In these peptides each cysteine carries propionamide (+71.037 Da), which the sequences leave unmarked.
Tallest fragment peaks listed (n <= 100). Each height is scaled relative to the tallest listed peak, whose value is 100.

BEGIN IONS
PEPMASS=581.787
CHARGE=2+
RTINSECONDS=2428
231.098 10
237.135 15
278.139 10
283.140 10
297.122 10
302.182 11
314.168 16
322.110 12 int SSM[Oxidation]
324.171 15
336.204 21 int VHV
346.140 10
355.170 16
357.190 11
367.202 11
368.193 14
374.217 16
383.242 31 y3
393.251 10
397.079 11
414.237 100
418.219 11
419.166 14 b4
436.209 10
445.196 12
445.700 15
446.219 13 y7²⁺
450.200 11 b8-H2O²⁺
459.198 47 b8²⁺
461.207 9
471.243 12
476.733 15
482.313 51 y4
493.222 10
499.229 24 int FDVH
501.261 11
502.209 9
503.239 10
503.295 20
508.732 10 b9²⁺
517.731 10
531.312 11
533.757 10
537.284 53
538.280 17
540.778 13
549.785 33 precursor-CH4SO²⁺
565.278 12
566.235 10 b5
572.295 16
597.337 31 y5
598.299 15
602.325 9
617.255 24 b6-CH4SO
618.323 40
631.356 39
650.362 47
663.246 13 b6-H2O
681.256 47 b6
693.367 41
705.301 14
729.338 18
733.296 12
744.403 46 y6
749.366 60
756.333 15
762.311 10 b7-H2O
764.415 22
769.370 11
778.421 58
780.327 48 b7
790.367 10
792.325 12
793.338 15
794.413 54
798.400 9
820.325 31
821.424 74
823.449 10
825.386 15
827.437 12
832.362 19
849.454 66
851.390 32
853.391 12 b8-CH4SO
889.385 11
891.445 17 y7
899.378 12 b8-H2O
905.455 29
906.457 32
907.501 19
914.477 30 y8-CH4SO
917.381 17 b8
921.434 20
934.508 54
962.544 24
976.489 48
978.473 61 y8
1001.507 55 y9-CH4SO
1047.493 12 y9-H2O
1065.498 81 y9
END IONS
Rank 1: PSSM[Oxidation]FDVHVK
Certainty: 99%
Monoisotopic mass: 1161.5488 Da; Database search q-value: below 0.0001; Protein: Glycogen phosphorylase, brain form (PYGB, P11216); Organism: Homo sapiens; Cleavage: one end was not made by the enzyme

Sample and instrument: Material from Homo sapiens was analysed. Pathological Tau was isolated from post-mortem brains of people with different tauopathies (Alzheimer disease, familial AD, chronic traumatic encephalopathy, corticobasal degeneration, Pick's disease, progressive supranuclear palsy, dementia with Lewy bodies) and healthy controls to map disease-specific post-translational modifications. This subset holds data-dependent acquisition runs of sarkosyl-insoluble Tau fractions from Alzheimer disease and chronic traumatic encephalopathy cases. Recorded for this sample: material: cerebral cortex; clinical group: Alzheimer disease; extract: sarkosyl-insoluble fraction. Proteins were subjected to digestion with trypsin. Mass spectrometer: timsTOF Pro.